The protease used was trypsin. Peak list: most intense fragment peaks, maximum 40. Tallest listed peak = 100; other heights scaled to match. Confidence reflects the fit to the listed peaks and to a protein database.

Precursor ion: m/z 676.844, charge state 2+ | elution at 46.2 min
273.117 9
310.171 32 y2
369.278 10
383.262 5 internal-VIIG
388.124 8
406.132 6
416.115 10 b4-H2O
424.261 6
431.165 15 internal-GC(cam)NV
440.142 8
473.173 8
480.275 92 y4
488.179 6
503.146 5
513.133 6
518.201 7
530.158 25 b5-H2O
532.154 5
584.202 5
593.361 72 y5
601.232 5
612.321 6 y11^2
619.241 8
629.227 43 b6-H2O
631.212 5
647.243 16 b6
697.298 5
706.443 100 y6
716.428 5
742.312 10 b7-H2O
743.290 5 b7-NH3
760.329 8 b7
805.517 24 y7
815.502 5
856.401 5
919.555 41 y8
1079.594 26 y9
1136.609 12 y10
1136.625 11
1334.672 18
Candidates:
* ESGC(cam)NVIIGLYK, near certain, 99%
Chemical formula: C59H97N15O19S
Bond coverage: 9 of 11
Residues whose order the peaks leave open: G9-L10, Y11-K12